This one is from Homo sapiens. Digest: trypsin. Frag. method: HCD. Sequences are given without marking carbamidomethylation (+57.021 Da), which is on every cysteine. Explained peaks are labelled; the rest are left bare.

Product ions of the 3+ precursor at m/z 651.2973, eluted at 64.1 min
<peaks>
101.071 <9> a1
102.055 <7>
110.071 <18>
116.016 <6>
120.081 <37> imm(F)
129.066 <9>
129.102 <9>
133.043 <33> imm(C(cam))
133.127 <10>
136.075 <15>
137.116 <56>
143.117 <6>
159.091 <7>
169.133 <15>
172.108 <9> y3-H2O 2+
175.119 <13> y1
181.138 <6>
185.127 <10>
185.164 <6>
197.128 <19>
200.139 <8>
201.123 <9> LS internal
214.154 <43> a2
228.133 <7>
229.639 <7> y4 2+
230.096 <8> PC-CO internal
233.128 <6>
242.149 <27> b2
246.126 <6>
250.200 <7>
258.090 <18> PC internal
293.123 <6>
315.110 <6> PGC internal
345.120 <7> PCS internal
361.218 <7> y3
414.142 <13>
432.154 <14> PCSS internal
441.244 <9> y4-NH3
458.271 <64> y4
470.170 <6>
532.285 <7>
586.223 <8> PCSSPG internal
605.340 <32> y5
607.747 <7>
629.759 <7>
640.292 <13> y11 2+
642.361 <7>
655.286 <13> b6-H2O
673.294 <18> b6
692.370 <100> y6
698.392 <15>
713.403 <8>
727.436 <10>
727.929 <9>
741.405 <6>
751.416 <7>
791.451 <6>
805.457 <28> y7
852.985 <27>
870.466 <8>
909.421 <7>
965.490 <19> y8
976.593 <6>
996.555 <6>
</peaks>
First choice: QIPCSSPGCCLSFPSVR
Estimated confidence: confident, 99%
Not ruled out: none close
PTMs: only the fixed ones
Chemical formula: C81H130N24O26S3
Bonds covered: 9 of 16
Protein match: Zinc finger protein 414 (ZNF414, Q96IQ9)
Precursor neutral mass: 1950.870 Da